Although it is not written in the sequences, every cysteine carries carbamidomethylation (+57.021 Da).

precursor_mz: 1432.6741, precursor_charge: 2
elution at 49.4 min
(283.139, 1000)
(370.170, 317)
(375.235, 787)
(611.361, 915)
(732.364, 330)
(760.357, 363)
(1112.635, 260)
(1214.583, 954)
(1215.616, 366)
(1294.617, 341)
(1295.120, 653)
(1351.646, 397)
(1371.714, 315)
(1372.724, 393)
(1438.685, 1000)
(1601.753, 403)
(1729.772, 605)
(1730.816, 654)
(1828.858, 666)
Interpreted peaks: 283.14 (PGQ internal), 370.17 (PGQS internal), 375.24 (y(3)), 611.36 (y(5)), 1214.58 (y(10)), 1294.62 (y(23)(2+)), 1295.12 (y(23)(2+) M+1), 1351.65 (y(11)), 1438.69 (y(12)), 1601.75 (y(13)), 1828.86 (y(15))
Likeliest peptide: FEPGQSYAGVVQYSHSQMQEHVSLR
Certainty: probable, 90%
Modifications: none | Precursor error: -0.4 ppm | Intensity explained: 69% | Bonds covered: 8 of 24 | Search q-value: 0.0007 | Protein: Collagen alpha-1(VI) chain (COL6A1, P12109) | Protein's organism: Homo sapiens | Precursor neutral mass: 2863.334 Da | Stretches of unproven order: F1-E2, P3-V10, V11-Q12, S16-E20, H21-V22, S23-R25

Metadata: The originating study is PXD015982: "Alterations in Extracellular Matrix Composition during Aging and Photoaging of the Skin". In terms of species, the sample is from Homo sapiens. The proteins had been digested by trypsin. These spectra were measured on LTQ Orbitrap Velos.